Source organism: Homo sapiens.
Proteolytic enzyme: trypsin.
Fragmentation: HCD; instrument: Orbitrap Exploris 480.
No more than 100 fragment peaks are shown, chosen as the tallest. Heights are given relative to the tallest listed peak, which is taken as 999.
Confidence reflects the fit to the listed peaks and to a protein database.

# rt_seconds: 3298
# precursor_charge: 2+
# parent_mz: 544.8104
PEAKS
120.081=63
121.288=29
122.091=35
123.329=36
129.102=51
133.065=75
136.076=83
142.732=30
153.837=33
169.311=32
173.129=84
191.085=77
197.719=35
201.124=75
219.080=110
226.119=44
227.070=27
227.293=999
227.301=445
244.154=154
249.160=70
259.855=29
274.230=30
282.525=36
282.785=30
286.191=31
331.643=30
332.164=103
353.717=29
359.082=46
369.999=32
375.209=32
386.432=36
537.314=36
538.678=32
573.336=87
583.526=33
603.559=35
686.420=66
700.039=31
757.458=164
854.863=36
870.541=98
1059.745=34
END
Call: M(ox)ALALLDAVR
Conf.: 0.90
PTMs: oxidation on M1
Monoisotopic mass: 1087.6060 Da
Precursor error: +0.3 ppm
Matched intensity: 19%
From protein: Atrial natriuretic peptide receptor 1 (NPR1, P16066)
Location: 948-957
Precursor neutral mass: 1087.606 Da
Order taken from the database: M1-A2, L6-R10
Labelled peaks: y5 = 573.336, y6 = 686.420, y7 = 757.458, y8 = 870.541, b2 = 219.080, b3 = 332.164, a2 = 191.085